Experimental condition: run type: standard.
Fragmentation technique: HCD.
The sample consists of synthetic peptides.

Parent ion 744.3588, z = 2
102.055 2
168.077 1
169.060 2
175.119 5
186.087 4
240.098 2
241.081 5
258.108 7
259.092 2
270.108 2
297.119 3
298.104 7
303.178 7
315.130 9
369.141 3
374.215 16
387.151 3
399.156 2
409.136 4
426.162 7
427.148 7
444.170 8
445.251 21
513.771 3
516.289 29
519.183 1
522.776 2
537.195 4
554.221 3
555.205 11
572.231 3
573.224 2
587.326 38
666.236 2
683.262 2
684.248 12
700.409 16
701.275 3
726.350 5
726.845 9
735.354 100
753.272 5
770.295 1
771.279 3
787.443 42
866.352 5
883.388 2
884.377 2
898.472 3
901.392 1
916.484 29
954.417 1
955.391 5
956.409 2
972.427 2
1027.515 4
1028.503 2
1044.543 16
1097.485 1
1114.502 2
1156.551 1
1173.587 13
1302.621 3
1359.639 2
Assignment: QGEEQESLAAAAQR
P(correct): 99%
Modifications: none; Elemental formula: C59H98N20O25; Matched intensity: 91%
Fragment annotation: 175.12: y1+, 303.18: y2+, 374.22: y3+, 445.25: y4+, 516.29: y5+, 587.33: y6+, 700.41: y7+, 787.44: y8+, 916.48: y9+, 1044.54: y10+, 522.78: y10++, 1173.59: y11+, 1302.62: y12+, 1359.64: y13+, 186.09: b2+, 315.13: b3+, 444.17: b4+, 572.23: b5+, 701.28: b6+, 901.39: b8+, 972.43: b9+, 1114.50: b11+, 898.47: y9-H2O+, 1027.52: y10-NH3+, 513.77: y10-H2O++, 1156.55: y11-NH3+, 168.08: b2-H2O+, 169.06: b2-NH3+, 297.12: b3-H2O+, 298.10: b3-NH3+, 426.16: b4-H2O+, 427.15: b4-NH3+, 554.22: b5-H2O+, 555.21: b5-NH3+, 683.26: b6-H2O+, 684.25: b6-NH3+, 770.30: b7-H2O+, 771.28: b7-NH3+, 883.39: b8-H2O+, 954.42: b9-H2O+, 955.39: b9-NH3+, 735.35: precursor-H2O++, 240.10: int(EQ-H2O), 241.08: int(EE-H2O), 258.11: int(EQ), 259.09: int(EE), 369.14: int(EEQ-H2O), 387.15: int(EEQ), 102.06: imm(E)